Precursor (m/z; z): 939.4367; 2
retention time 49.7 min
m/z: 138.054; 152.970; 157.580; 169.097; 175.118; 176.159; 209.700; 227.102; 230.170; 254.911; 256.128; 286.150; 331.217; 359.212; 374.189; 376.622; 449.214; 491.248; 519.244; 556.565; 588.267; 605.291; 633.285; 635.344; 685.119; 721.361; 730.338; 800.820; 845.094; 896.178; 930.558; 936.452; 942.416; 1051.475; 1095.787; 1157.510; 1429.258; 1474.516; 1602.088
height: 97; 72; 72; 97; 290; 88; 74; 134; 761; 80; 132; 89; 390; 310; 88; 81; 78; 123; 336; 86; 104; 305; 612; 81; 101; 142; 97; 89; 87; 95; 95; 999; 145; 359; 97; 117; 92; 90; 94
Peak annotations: 175.118 -> y1 +R, 721.361 -> y6, 936.452 -> y8 +SQ, 1051.475 -> y9 +N(deam), 359.212 -> b1 +(tmt)-E, 519.244 -> b2 +C(cam), 633.285 -> b3 +N, 730.338 -> b4 +P, 942.416 -> b6 +PN(deam), 1157.510 -> b8 +SQ, 286.150 -> y2-NH3, 449.214 -> y3-NH3, 331.217 -> a1, 491.248 -> a2, 605.291 -> a3, 169.097 -> int(PA), 256.128 -> int(PAS), 230.170 -> whole tag
Ranked matches: {"(tmt)-EC(cam)NPPN(deam)SQPASYQR": "99%"}
Modifications: a TMT 6/10/11-plex tag on the N-terminus, carbamidomethylation on C2 and deamidation on N6 | Elemental formula: C75[13C]4H121N22[15N]O28S | Backbone bonds with an ion: 8 of 13 | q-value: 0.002 | Taxon: Homo sapiens | Residues whose order the peaks leave open: S7-Q8, P9-Q13

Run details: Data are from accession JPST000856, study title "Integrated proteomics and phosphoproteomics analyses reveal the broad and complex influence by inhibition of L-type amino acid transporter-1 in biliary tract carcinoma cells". Material from Homo sapiens was analysed. The sample: strain: KKU-100; material: biliary tract cancer cells; extract: whole proteome. Digestion of the proteins employed trypsin. Measured on Q Exactive.